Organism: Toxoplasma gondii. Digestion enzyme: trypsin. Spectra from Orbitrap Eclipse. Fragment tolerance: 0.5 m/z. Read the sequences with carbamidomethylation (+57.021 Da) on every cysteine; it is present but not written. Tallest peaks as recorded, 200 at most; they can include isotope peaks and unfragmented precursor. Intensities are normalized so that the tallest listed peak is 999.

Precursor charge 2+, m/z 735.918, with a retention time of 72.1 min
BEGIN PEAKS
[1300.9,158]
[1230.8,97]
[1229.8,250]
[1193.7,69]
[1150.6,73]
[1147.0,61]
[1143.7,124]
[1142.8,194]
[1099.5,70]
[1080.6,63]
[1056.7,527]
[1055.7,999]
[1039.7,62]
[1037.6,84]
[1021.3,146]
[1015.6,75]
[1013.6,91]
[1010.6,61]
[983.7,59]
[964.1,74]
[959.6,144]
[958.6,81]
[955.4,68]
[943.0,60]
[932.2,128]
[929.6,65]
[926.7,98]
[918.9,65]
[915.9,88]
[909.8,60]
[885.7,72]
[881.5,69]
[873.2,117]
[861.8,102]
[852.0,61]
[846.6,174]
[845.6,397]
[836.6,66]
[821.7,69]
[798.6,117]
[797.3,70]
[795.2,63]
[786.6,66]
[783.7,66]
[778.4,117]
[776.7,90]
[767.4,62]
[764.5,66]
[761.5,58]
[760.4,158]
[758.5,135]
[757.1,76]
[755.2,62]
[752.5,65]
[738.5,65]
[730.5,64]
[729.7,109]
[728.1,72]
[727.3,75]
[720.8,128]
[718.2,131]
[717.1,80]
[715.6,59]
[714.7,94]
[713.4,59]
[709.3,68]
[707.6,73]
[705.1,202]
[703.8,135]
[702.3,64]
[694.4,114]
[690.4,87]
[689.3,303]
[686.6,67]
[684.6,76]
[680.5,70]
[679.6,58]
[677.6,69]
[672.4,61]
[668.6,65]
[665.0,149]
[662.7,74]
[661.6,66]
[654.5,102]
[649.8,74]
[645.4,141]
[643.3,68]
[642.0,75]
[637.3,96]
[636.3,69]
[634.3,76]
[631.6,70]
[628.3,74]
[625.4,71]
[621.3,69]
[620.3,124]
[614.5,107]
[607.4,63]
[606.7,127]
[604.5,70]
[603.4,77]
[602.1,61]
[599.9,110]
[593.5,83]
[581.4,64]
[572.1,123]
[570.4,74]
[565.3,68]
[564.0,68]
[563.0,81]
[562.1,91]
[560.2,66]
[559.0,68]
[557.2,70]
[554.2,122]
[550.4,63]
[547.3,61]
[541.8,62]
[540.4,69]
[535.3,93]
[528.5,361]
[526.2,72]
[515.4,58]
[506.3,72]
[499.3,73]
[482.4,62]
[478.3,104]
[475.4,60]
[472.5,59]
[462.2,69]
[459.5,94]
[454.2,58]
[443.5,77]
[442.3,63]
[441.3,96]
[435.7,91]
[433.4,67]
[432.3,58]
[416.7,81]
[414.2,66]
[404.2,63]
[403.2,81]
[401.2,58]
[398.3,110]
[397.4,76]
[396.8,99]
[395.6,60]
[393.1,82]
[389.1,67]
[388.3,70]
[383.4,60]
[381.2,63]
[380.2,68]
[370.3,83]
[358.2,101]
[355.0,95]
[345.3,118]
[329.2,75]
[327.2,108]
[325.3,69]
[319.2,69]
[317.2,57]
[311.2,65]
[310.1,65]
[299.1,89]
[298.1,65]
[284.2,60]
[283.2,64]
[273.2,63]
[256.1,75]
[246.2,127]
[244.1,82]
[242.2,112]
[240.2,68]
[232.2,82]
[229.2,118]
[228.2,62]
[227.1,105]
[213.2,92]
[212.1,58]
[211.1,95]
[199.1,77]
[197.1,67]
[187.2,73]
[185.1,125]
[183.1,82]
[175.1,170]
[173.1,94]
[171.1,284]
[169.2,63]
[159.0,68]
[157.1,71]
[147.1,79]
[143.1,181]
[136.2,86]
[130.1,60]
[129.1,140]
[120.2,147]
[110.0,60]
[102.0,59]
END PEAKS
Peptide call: VAASSPLSLNVLSGR
Confidence: almost certain
Also possible: n/a
Modified residues: none; Formula: C63H111N19O21; Calculated mass: 1469.8202 Da; Explained intensity: 27%; Bonds covered: 12 of 14; Organism: Toxoplasma gondii; Order not fixed by the main ion series: V1-A2, N10-V11
Ion assignments: y1 = 175.1, y2 = 232.2, y3 = 319.2, y4 = 432.3, y6 = 645.4, y7 = 758.5, y8 = 845.6, y9 = 958.6, y10 = 1055.7, y10^2 = 528.5, y11 = 1142.8, y11^2 = 572.1, y12 = 1229.8, y13 = 1300.9, b2 = 171.1, b3 = 242.2, b4 = 329.2, b8 = 713.4, b11 = 1039.7, y10-18 = 1037.6, b4-18 = 311.2, b5-18 = 398.3, a2 = 143.1, a5 = 388.3, y8+i = 846.6, y10+i = 1056.7, y11+i = 1143.7, y12+i = 1230.8